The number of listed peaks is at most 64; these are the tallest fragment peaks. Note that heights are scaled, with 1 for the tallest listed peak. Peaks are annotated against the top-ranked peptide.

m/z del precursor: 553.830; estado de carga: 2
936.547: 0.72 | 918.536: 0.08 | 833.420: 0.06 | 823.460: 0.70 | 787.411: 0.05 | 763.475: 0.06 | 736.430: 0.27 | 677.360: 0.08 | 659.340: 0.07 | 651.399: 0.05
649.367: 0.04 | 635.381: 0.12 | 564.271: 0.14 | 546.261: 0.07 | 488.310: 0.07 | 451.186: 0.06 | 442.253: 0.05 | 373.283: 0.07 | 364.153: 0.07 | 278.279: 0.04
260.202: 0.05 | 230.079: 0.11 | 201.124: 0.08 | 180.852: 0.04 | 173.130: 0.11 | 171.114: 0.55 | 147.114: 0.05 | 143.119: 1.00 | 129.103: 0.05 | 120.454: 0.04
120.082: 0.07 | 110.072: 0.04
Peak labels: 147.114 is y(1) | 260.202 is y(2) | 373.283 is y(3) | 488.310 is y(4) | 635.381 is y(5) | 736.430 is y(6) | 823.460 is y(7) | 936.547 is y(8) | 171.114 is b(2) | 129.103 is y(1)-H2O | 918.536 is y(8)-H2O | 143.119 is a(2) | 173.130 is int. LS-CO | 201.124 is int. LS | 364.153 is int. TFD | 451.186 is int. STFD | 120.082 is immonium F
Leading candidate: AVLSTFDLLK (confident)
Modifications: none; Chemical formula: C52H87N11O15; Protein: Protein translocase subunit SecY (secY, A0A4P6HMH9); Residues: 201-210

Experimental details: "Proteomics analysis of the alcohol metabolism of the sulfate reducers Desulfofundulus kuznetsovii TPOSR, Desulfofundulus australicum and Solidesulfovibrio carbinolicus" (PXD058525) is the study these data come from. Mid-exponential cells pelleted, sonicated, reduced (DTT), urea-denatured, acrylamide-alkylated, protein aggregation capture on magnetic beads, on-bead trypsin digestion, C8 cleanup; label-free nLC-MS/MS on Orbitrap Exploris 480. Experimental condition: material: cells; genotype: wild type; treatment: electron donor: ethanol; dose: 20 mM; medium: sulfate basal medium with cobalt and vitamin B12; time: mid-exponential phase. Enzyme used for proteolysis: trypsin. Mass spectrometer Orbitrap Exploris 480, fragmentation HCD.